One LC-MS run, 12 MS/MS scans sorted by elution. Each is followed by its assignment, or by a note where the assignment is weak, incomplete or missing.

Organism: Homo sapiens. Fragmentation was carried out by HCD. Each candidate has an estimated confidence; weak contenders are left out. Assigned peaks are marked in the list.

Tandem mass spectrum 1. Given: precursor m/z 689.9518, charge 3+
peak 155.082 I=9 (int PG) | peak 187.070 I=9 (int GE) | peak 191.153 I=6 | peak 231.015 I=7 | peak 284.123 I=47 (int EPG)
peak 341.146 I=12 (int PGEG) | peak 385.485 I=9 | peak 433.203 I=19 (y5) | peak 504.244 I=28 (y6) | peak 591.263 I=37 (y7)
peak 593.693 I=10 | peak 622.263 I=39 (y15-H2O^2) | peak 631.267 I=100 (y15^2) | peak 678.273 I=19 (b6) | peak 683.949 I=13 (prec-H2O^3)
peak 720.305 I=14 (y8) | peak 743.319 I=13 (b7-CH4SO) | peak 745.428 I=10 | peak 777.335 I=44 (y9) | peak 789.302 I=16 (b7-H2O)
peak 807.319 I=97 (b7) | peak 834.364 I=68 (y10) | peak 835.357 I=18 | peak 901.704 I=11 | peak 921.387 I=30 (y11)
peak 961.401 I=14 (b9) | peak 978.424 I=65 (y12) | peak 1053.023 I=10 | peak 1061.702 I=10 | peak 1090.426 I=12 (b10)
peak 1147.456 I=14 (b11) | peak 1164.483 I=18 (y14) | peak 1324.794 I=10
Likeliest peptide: KDM(+15.99)EASEPGEGSGGESAGGGDK (confidence 0.99)
Bonds covered: 12 of 21
Source protein: Coiled-coil domain-containing protein 107 (CCDC107, Q8WV48)

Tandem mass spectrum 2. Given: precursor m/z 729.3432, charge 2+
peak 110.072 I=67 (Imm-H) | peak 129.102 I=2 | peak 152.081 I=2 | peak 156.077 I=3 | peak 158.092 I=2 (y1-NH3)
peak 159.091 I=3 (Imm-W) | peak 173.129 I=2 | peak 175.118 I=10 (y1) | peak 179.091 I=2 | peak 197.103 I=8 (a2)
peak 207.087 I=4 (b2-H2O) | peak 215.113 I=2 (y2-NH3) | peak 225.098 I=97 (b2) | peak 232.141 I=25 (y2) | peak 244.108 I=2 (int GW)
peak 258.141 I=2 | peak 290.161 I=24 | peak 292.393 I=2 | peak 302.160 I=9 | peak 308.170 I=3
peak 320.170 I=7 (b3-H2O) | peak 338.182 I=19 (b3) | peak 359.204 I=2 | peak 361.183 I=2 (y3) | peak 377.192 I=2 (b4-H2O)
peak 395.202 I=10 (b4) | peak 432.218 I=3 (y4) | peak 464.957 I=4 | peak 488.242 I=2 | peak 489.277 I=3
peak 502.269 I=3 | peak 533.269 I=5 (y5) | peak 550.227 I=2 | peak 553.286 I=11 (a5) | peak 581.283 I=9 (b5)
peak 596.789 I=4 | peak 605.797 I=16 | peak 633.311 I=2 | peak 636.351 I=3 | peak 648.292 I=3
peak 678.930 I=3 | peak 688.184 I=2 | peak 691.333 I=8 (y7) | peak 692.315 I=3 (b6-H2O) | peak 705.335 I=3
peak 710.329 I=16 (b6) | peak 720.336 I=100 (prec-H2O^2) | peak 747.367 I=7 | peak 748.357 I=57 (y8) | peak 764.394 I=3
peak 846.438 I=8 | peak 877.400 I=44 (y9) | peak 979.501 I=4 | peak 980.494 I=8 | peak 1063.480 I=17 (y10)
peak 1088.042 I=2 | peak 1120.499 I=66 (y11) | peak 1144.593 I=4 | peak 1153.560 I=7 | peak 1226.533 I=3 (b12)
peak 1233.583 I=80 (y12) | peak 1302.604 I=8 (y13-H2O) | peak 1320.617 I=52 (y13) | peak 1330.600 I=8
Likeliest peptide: HSLGWEGGTTAEGR (confidence 0.99)
Bonds covered: 12 of 13
Source protein: Coiled-coil domain-containing protein 107 (CCDC107, Q8WV48)

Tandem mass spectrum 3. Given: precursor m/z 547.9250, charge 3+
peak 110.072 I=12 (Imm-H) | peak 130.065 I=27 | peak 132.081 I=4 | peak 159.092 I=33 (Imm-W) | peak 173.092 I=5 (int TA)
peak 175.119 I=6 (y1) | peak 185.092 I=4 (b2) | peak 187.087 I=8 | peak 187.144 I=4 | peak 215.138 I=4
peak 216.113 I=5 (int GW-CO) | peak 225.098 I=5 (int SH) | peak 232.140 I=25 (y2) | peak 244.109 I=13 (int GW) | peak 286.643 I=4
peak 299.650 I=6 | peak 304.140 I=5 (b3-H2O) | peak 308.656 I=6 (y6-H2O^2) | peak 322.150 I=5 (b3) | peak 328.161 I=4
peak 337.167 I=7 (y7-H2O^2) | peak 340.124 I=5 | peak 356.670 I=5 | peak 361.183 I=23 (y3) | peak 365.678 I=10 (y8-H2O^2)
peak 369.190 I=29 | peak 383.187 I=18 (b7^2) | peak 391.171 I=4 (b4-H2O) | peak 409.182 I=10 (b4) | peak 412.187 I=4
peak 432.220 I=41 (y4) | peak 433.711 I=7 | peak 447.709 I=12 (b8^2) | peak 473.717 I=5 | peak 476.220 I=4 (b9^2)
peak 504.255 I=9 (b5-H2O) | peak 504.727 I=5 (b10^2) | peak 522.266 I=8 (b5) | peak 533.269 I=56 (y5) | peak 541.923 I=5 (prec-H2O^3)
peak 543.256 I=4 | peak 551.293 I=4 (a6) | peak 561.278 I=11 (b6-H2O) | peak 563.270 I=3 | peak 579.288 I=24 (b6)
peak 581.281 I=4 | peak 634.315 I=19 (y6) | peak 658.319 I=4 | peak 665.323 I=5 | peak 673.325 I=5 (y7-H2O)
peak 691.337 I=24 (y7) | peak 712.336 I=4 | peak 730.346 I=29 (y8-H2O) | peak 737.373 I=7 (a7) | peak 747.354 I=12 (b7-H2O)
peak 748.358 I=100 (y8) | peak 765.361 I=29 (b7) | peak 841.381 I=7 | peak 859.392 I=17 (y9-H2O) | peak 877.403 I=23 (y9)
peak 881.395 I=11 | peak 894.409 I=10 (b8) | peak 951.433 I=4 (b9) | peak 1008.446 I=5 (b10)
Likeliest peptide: PSHSLGWEGGTTAEGR (confidence 0.99)
Bonds covered: 14 of 15
Source protein: Coiled-coil domain-containing protein 107 (CCDC107, Q8WV48)

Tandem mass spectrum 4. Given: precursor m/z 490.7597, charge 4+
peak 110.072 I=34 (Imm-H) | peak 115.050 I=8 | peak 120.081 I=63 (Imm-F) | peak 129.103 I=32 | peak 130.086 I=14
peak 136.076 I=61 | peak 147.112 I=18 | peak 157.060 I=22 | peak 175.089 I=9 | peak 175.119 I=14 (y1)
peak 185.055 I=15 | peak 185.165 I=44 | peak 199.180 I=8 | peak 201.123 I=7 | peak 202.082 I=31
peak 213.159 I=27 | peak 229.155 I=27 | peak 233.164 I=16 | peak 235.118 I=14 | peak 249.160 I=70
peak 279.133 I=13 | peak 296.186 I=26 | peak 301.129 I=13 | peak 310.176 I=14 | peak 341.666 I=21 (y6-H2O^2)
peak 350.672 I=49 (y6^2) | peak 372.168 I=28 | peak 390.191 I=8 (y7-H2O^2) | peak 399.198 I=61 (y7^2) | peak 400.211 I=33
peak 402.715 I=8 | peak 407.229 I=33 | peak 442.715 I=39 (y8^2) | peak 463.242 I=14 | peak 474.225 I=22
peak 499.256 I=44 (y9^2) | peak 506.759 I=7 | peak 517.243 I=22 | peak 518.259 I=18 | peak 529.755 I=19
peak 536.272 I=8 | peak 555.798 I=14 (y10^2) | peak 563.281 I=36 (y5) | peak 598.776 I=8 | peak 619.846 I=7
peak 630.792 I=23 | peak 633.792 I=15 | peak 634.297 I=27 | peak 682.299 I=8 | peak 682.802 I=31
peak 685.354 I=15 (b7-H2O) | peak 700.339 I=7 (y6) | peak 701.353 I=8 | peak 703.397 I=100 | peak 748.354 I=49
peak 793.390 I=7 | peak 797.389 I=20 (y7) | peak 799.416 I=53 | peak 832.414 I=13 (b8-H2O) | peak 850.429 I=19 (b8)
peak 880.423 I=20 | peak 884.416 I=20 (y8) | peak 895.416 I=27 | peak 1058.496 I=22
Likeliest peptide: KVSETGTFLISPHTEASR (confidence 0.90)
Bonds covered: 7 of 17
Source protein: Coiled-coil domain-containing protein 107 (CCDC107, Q8WV48)

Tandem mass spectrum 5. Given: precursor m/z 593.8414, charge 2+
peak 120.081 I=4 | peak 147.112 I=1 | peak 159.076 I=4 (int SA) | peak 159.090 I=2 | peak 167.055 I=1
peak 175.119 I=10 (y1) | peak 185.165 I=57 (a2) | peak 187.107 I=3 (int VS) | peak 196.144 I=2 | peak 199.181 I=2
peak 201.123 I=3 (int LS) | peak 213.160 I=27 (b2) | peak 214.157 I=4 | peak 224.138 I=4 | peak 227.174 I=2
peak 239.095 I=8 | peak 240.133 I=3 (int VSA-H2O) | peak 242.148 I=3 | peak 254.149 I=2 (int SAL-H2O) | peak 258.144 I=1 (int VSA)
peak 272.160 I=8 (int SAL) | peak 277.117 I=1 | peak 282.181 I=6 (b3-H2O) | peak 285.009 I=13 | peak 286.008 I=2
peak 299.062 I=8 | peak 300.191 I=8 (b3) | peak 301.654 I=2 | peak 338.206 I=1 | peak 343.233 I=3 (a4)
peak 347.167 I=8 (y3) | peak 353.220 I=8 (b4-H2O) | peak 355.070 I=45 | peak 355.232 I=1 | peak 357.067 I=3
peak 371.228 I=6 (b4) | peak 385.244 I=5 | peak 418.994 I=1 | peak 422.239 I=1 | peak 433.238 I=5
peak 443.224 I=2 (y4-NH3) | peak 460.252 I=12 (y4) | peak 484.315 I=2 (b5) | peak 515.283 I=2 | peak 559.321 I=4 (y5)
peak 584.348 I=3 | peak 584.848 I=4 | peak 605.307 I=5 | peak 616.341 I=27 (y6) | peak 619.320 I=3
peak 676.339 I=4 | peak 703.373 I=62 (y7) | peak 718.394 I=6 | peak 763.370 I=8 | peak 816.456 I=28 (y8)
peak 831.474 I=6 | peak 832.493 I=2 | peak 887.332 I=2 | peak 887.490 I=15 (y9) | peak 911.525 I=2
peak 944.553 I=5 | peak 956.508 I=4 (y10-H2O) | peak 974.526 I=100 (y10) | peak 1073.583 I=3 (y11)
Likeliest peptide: LVSALSGVLGDR (confidence 0.99)
Bonds covered: 10 of 11
Source protein: Coiled-coil domain-containing protein 107 (CCDC107, Q8WV48)

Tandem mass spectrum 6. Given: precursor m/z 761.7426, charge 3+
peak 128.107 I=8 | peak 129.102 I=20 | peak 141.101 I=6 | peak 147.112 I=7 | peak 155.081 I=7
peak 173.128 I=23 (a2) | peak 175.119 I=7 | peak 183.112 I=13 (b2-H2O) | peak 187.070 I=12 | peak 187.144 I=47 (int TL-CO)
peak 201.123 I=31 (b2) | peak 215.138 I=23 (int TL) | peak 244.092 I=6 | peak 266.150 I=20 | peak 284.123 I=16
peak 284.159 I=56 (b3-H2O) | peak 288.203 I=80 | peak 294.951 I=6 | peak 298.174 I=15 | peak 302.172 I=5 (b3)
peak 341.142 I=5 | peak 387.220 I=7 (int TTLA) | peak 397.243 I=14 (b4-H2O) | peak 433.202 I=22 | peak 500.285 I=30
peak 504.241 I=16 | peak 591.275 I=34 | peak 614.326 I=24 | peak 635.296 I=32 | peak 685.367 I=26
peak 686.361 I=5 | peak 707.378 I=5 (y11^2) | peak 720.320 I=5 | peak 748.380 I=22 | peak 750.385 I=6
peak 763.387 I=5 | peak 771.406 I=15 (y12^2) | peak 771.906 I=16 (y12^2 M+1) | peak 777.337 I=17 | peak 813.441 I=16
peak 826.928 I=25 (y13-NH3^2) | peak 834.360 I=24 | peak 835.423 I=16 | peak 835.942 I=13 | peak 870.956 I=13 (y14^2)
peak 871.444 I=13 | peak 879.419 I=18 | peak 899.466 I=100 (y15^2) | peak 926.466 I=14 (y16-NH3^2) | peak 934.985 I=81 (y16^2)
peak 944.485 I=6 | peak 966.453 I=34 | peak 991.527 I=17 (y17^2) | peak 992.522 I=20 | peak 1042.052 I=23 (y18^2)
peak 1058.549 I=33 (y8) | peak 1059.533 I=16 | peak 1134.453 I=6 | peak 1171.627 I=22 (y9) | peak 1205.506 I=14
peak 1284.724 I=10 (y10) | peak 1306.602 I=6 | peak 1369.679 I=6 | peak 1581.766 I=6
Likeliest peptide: VTTLAGAQQELLNM(+15.99)KLWTIH (confidence 0.95)
Bonds covered: 10 of 19
Source protein: Coiled-coil domain-containing protein 107 (CCDC107, Q8WV48)

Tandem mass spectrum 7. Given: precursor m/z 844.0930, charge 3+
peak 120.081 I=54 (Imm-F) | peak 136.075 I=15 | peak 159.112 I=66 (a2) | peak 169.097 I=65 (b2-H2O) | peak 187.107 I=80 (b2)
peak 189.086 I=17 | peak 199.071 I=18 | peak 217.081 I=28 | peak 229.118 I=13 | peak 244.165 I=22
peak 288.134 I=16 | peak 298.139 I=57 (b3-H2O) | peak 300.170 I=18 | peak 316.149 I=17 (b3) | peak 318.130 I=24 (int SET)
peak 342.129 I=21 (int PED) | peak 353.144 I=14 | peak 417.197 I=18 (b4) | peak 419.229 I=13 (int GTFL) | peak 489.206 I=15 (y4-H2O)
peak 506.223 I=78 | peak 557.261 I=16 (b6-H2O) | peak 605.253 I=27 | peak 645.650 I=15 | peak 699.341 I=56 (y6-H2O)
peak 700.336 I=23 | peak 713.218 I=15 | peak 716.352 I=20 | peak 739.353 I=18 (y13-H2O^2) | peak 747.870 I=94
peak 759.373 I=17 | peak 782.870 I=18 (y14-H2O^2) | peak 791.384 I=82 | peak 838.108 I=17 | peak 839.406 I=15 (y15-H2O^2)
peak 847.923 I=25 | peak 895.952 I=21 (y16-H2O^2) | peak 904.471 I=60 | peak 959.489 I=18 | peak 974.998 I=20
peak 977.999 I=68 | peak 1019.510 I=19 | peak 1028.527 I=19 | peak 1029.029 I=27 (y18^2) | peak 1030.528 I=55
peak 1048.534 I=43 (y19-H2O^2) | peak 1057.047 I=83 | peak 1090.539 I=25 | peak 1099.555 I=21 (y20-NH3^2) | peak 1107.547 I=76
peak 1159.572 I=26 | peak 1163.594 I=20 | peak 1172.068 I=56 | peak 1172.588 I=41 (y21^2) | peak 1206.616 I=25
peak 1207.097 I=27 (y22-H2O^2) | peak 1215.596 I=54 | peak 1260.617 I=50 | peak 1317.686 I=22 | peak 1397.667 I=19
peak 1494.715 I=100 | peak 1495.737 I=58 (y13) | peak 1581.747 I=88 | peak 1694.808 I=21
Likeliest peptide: VSETGTFLISPHTEASRPLPEDF (confidence 0.60)

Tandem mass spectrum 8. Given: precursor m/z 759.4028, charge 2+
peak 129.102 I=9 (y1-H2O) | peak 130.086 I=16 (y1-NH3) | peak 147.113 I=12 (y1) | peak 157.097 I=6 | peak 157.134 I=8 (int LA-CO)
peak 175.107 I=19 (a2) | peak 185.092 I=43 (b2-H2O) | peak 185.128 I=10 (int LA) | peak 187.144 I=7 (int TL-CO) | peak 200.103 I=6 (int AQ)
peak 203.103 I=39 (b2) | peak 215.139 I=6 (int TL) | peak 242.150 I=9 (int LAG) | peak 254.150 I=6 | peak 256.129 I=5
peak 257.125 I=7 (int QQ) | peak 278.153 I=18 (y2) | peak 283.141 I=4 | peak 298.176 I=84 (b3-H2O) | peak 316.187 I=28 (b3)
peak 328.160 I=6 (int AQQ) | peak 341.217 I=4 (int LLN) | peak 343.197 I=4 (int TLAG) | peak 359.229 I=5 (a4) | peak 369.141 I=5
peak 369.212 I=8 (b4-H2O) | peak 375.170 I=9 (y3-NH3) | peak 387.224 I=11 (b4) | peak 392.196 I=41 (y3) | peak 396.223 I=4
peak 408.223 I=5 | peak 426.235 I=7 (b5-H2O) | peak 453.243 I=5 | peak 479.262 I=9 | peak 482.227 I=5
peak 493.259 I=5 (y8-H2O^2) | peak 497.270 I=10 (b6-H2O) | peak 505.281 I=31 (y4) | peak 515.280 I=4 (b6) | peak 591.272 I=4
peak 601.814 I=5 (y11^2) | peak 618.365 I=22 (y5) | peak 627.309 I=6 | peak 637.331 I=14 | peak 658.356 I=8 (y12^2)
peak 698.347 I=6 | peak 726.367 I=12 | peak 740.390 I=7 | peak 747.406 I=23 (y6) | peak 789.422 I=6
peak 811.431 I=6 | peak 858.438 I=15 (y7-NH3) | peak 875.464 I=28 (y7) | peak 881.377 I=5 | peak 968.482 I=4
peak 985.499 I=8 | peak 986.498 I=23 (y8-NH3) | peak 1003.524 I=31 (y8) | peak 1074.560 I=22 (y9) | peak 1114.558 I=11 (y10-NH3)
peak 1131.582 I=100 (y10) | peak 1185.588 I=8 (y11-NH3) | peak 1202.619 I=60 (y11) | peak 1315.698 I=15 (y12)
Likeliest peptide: TTLAGAQQELLNMK (confidence 0.99)
Bonds covered: 12 of 13
Source protein: Coiled-coil domain-containing protein 107 (CCDC107, Q8WV48)

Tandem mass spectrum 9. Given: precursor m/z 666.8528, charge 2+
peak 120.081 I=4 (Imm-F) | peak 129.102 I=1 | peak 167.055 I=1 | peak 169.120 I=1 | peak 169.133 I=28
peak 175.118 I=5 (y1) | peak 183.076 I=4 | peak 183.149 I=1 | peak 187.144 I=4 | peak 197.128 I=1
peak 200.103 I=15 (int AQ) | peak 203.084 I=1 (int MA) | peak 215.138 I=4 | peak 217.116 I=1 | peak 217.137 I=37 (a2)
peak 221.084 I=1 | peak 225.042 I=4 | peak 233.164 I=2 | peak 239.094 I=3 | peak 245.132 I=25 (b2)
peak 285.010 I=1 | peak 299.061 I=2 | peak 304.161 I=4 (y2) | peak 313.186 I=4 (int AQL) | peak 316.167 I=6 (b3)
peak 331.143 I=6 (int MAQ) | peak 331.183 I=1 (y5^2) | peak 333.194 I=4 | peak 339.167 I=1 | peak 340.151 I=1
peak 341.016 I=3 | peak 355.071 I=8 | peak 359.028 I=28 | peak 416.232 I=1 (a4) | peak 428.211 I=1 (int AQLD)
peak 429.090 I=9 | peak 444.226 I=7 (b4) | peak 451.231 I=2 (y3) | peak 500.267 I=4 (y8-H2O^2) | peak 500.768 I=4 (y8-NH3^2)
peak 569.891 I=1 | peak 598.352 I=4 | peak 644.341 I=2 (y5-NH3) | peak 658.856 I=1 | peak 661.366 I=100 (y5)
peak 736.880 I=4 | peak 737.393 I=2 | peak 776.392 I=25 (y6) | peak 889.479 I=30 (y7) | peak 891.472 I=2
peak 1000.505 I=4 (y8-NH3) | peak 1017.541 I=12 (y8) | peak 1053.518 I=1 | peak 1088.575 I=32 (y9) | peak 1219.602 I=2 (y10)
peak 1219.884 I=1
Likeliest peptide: LMAQLDPLFER (confidence 0.99)
Bonds covered: 9 of 10
Source protein: Coiled-coil domain-containing protein 107 (CCDC107, Q8WV48)

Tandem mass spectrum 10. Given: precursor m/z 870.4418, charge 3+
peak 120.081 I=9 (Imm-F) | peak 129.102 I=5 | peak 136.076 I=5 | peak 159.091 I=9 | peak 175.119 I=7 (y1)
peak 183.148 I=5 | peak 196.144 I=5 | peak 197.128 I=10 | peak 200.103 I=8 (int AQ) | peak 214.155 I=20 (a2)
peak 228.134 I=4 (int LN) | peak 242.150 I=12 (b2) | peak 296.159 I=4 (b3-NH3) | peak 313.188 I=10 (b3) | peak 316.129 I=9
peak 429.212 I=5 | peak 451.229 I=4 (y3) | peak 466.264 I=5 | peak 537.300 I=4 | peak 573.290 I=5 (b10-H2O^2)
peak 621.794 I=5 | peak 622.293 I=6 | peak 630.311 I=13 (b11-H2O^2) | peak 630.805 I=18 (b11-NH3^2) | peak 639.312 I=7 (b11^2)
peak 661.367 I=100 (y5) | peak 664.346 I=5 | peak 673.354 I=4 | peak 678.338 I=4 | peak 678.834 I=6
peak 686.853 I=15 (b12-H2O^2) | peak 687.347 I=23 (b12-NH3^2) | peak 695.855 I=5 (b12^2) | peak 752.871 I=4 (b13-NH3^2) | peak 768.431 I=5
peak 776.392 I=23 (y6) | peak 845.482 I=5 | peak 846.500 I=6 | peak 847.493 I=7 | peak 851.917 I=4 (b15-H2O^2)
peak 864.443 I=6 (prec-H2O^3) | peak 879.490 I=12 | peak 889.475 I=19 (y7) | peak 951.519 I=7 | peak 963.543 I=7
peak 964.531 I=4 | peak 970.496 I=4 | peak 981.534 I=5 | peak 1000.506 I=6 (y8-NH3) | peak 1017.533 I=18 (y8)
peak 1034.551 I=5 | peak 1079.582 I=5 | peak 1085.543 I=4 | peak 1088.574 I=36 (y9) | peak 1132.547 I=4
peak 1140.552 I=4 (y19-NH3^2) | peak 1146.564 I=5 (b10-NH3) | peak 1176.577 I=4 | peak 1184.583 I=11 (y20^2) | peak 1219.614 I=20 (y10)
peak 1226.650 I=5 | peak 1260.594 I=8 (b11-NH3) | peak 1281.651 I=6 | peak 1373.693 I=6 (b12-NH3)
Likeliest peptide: QLAQTEQHLNNLMAQLDPLFER (confidence 0.99)
Bonds covered: 11 of 21
Source protein: Coiled-coil domain-containing protein 107 (CCDC107, Q8WV48)

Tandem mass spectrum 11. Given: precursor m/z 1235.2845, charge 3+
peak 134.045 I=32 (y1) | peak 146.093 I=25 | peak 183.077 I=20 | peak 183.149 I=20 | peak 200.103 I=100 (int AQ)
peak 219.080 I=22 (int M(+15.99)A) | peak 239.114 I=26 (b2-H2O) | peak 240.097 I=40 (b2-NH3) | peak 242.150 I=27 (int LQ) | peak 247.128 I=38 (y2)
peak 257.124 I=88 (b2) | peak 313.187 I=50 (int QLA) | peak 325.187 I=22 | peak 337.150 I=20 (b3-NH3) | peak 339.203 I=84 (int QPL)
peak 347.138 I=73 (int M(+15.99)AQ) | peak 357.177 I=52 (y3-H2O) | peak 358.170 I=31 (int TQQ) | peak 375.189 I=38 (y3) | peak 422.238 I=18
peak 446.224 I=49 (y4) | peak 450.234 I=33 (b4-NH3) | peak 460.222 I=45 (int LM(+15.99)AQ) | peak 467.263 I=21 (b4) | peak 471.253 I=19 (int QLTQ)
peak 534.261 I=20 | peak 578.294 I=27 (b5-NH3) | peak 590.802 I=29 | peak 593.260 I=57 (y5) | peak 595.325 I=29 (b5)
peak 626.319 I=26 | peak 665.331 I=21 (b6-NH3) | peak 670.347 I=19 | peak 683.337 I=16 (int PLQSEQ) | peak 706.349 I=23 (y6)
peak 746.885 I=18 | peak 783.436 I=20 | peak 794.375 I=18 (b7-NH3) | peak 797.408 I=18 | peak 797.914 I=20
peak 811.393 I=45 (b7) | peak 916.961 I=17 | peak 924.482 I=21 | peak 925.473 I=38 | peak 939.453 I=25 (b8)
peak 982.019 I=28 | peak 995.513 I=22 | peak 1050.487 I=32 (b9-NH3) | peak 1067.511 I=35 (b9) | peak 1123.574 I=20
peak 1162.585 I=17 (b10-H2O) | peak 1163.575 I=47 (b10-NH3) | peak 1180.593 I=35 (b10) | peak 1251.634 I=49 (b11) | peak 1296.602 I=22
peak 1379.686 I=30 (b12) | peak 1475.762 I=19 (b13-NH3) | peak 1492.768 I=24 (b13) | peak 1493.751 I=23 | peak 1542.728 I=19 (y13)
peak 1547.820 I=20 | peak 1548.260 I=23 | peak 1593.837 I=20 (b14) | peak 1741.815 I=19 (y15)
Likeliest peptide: QQPLQSEQQLAQLTQQLAQTEQHLNNLM(+15.99)AQLD (confidence 0.99)
Bonds covered: 19 of 31
Source protein: Coiled-coil domain-containing protein 107 (CCDC107, Q8WV48)

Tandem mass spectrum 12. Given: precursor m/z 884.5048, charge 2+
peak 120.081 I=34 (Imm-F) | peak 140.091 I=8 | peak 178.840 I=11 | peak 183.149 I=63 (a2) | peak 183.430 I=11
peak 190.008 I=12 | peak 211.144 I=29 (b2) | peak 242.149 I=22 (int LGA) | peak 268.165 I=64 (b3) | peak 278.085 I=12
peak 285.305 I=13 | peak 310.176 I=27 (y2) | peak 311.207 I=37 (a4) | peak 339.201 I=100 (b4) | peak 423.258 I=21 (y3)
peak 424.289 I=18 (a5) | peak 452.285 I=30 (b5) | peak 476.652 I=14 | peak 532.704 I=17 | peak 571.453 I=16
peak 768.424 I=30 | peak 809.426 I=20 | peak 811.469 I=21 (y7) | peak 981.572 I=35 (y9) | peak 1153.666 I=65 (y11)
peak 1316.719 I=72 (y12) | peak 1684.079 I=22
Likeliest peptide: PLGALYTAAVAAFVLYK (confidence 0.99)
Bonds covered: 9 of 16
Source protein: Coiled-coil domain-containing protein 107 (CCDC107, Q8WV48)